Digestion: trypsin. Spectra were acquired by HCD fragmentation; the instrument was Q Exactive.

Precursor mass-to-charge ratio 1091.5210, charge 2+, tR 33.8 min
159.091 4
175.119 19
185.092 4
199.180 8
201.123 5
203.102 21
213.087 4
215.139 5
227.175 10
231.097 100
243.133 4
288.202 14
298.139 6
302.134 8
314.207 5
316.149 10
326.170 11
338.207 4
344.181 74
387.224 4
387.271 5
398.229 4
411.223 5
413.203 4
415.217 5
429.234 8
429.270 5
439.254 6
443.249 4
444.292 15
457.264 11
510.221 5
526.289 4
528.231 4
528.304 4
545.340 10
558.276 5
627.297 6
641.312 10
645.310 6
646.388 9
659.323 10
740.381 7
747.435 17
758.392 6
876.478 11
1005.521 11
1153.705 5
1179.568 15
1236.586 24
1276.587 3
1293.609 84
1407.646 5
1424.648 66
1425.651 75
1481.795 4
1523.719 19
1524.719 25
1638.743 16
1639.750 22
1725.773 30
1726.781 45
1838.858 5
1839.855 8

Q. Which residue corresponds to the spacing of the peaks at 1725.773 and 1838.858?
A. They sit 113.085 apart, and that matches leucine or isoleucine (L/I) (residue mass 113.084).

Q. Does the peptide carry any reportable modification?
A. Yes, modified as follows: propionamide on C11.

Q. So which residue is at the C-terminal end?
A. R, arginine.

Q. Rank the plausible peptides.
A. TELLSDVMGGC(pam)EETTTGVIR (strong)

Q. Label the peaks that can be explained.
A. {"175.119": "y1", "288.202": "y2", "387.271": "y3", "444.292": "y4", "545.340": "y5", "646.388": "y6", "747.435": "y7", "876.478": "y8", "1005.521": "y9", "1179.568": "y10", "1236.586": "y11", "1293.609": "y12", "1424.648": "y13", "1523.719": "y14", "1638.743": "y15", "1725.773": "y16", "1838.858": "y17", "231.097": "b2", "344.181": "b3", "457.264": "b4", "659.323": "b6", "758.392": "b7", "1276.587": "y12-NH3", "213.087": "b2-H2O", "326.170": "b3-H2O", "439.254": "b4-H2O", "526.289": "b5-H2O", "641.312": "b6-H2O", "740.381": "b7-H2O", "203.102": "a2", "429.270": "a4", "199.180": "int(LL-CO)", "201.123": "int(LS)", "215.139": "int(EL-CO)", "227.175": "int(LL)", "243.133": "int(EL)", "298.139": "int(LSD-H2O)", "302.134": "int(SDV)", "314.207": "int(LLS)", "316.149": "int(LSD)", "415.217": "int(LSDV)", "429.234": "int(LLSD)", "443.249": "int(ELLS)", "1425.651": "y13 isotope", "1524.719": "y14 isotope", "1639.750": "y15 isotope", "1726.781": "y16 isotope", "1839.855": "y17 isotope"}

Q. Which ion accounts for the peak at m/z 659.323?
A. It is b6 at m/z 659.323: the first 6 residues (TELLSD), charge 1+.

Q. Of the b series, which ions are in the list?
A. b2, b3, b4, b6 and b7.

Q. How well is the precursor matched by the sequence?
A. Taking 1091.5219 as the calculated m/z, the error equals -0.9 ppm.

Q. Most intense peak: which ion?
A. m/z: 231.097 | Ion: b2 | Description: the first 2 residues (TE), charge 1+